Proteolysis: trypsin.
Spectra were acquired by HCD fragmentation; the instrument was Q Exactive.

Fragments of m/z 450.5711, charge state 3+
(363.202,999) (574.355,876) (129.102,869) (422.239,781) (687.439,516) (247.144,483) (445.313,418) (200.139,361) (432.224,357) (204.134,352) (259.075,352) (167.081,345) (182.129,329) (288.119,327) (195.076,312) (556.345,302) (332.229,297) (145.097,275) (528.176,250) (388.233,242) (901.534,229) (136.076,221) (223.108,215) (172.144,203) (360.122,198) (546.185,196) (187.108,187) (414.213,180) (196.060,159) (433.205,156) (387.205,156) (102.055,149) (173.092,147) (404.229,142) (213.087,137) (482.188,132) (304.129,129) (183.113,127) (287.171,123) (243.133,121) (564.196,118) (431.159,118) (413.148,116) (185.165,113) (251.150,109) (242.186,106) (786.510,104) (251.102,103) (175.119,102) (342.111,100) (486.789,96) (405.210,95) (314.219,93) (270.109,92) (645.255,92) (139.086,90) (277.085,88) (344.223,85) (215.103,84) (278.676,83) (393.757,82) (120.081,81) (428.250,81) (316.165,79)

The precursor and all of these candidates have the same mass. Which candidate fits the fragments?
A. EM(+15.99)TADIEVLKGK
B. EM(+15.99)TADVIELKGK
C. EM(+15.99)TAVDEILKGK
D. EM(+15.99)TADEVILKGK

Best fit: B
The b and y ion matches total 9 for A, 12 for B, 8 for C and 9 for D.

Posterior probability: 0.99
Ion assignments:
y2 204.134
y3 332.229
y4 445.313
y5 574.355
y6 687.439
y6²⁺ 344.223
y7 786.510
y7²⁺ 393.757
y8 901.534
y9²⁺ 486.789
b2 277.085
b5 564.196
y1-H2O 129.102
y2-NH3 187.108
y3-H2O 314.219
y5-H2O 556.345
y5-H2O²⁺ 278.676
b2-CH4SO 213.087
b2-H2O 259.075
b3-H2O 360.122
b4-H2O 431.159
b5-H2O 546.185
b6-H2O 645.255
a1 102.055
TAD-H2O internal 270.109
TAD internal 288.119
ELKG internal 428.250